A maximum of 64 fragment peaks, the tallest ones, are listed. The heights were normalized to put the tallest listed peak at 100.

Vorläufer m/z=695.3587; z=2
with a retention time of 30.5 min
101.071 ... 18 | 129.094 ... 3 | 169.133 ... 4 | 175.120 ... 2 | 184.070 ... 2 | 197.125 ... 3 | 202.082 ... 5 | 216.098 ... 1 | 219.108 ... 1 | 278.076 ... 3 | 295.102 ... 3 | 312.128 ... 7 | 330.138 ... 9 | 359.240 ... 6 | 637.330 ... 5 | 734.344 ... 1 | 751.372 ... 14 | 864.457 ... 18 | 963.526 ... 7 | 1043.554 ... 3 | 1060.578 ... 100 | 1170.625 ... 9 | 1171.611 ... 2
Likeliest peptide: NSQPVLNYDALR
Conf.: high
Close rivals: -
Molecular formula: C60H96N18O20; Bonds covered: 8 of 11; Neutral mass: 1388.703 Da; Specificity: one end was not made by the enzyme
What each peak is: y1 = 175.120; y3 = 359.240; y5 = 637.330; y6 = 751.372; y7 = 864.457; y8 = 963.526; y9 = 1060.578; b2 = 202.082; b3 = 330.138; y6-NH3 = 734.344; y9-NH3 = 1043.554; y10-H2O = 1170.625; y10-NH3 = 1171.611; b2-H2O = 184.070; b3-H2O = 312.128; int. SQ = 216.098; Imm-Q = 101.071

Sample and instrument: The sample was digested using trypsin.